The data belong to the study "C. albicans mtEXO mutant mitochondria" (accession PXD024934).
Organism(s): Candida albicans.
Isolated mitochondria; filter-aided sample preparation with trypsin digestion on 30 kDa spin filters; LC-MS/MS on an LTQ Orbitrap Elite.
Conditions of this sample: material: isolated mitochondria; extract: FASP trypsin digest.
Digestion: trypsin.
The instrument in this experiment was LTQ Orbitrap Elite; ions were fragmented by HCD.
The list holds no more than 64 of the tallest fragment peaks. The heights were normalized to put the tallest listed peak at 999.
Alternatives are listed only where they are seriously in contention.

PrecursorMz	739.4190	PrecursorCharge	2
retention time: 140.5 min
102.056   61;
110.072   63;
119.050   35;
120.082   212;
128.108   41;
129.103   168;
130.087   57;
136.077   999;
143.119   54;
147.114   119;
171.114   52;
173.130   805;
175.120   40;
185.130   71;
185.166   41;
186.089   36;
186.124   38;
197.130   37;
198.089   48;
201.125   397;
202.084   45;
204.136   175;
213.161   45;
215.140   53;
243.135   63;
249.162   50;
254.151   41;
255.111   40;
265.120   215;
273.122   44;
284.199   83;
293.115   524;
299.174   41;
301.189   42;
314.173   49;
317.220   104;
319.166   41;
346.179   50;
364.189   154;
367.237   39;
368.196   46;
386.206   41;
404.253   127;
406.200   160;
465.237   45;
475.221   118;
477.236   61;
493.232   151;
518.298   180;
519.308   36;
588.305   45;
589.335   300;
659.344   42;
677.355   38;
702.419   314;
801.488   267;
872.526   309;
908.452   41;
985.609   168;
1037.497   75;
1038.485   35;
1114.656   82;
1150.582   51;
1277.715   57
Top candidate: SIYELAVIANSLGK, high, 99%
Precursor mass error: +3.1 ppm | Matched intensity: 88% | Bond coverage: 12 of 13 | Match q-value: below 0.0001 | Protein: Protein kinase (ABC1, A0A1D8PCI9) | Protein positions: 6-19 | Species: Candida albicans
Explained peaks: Imm-E = 102.056 | y1-H2O = 129.103 | y1-NH3 = 130.087 | Imm-Y = 136.077 | int(AV-CO) = 143.119 | y1 = 147.114 | int(AV) = 171.114 | a2 = 173.130 | int(LA) = 185.130 | int(VI-CO) = 185.166 | int(AN) = 186.089 | y2-H2O = 186.124 | b2 = 201.125 | int(NS) = 202.084 | y2 = 204.136 | int(VI) = 213.161 | int(EL-CO) = 215.140 | int(EL) = 243.135 | int(ANS-H2O) = 255.111 | int(YE-CO) = 265.120 | int(ANS) = 273.122 | int(LAV) = 284.199 | int(YE) = 293.115 | int(IAN) = 299.174 | int(ELA) = 314.173 | y3 = 317.220 | b3-H2O = 346.179 | b3 = 364.189 | int(IANS) = 386.206 | y4 = 404.253 | int(IYE) = 406.200 | a4 = 465.237 | b4-H2O = 475.221 | int(YELA) = 477.236 | b4 = 493.232 | y5 = 518.298 | b5-H2O = 588.305 | y6 = 589.335 | b6-H2O = 659.344 | b6 = 677.355 | y7 = 702.419 | y8 = 801.488 | y9 = 872.526 | y10 = 985.609 | y11 = 1114.656 | y12 = 1277.715